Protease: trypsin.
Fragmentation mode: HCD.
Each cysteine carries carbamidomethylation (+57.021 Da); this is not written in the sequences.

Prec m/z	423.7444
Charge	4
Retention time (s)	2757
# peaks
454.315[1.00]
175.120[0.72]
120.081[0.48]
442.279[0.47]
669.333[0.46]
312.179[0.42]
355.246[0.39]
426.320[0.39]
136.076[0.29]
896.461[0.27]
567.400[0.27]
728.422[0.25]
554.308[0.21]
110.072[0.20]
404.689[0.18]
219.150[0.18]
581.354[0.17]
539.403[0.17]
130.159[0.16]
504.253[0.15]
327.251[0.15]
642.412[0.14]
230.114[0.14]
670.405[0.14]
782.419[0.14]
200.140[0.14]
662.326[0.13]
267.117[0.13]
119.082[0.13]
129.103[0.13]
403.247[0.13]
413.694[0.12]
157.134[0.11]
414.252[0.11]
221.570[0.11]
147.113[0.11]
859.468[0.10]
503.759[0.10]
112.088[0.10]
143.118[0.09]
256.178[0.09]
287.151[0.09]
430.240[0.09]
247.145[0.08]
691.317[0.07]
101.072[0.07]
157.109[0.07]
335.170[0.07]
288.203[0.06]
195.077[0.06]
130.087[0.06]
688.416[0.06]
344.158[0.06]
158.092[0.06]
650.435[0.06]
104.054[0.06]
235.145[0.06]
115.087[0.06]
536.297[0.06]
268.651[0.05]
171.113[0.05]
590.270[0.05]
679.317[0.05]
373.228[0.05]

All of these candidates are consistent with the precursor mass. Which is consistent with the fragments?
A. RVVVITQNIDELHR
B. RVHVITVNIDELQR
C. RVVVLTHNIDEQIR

Option A, RVVVITQNIDELHR. b and y ions matched to peaks: 11 for A, 2 for B and 6 for C.

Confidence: 99%
Labelled peaks: 175.12 (y1) | 312.18 (y2) | 554.31 (y4) | 669.33 (y5) | 335.17 (y5 2+) | 782.42 (y6) | 896.46 (y7) | 256.18 (b2) | 355.25 (b3) | 454.32 (b4) | 567.40 (b5) | 157.11 (y1-H2O) | 158.09 (y1-NH3) | 536.30 (y4-H2O) | 268.65 (y4-H2O 2+) | 503.76 (y8-H2O 2+) | 504.25 (y8-NH3 2+) | 219.15 (b4-NH3 2+) | 650.44 (b6-H2O) | 327.25 (a3) | 426.32 (a4) | 539.40 (a5) | 230.11 (int(TQ)) | 344.16 (int(TQN)) | 101.07 (imm. Q) | 110.07 (imm. H) | 112.09 (imm. R-NH3)